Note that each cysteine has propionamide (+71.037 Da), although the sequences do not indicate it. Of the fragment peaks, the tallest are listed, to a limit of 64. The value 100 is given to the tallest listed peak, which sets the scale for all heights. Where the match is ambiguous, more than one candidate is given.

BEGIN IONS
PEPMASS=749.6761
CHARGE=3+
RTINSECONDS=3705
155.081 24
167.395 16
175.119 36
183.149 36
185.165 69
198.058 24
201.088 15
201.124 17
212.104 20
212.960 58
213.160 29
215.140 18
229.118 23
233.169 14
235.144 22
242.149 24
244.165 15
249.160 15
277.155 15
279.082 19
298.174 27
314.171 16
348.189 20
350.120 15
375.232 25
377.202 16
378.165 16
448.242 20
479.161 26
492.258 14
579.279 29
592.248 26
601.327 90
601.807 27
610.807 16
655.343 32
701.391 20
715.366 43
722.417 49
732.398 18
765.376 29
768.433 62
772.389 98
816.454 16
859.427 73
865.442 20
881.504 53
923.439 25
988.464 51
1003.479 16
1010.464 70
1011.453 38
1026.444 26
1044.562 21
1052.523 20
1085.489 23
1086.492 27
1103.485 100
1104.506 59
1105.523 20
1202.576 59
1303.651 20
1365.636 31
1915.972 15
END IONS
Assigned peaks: 377.202 -> y3, 448.242 -> y4, 579.279 -> y5, 923.439 -> y8, 1010.464 -> y9, 610.807 -> y11²⁺, 279.082 -> b2, 350.120 -> b3, 479.161 -> b4, 592.248 -> b5, 1105.523 -> y10-H2O, 1202.576 -> y11-H2O, 601.807 -> y11-H2O²⁺
Candidate peptides:
1. MM(+15.99)AEIYTNGPISCGIMATEK | low, 60%
2. M(+15.99)MAEIYTNGPISCGIMATEK | very low, 35%
The peaks do not settle the modification site.
From protein: Cathepsin Z (CTSZ, P05689)
Protein positions: 203-222
Protein's organism: Bos taurus
Probably co-isolated: DLKPSNILYVDESGNPESIR [z=3] - 175.119 -> y1, 229.118 -> b2, 375.232 -> y3, 601.327 -> y5, 655.343 -> b6, 859.427 -> y8, 881.504 -> b8, 988.464 -> y9, 1365.636 -> y12

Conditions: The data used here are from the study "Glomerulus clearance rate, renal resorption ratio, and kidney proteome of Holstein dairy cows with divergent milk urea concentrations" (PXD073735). Origin (species): Bos taurus. Sample details: strain: German Holstein; material: kidney cortex and medulla; medium: total mixed ration, 15% crude protein. The proteins underwent trypsin digestion. Spectra from Q Exactive HF.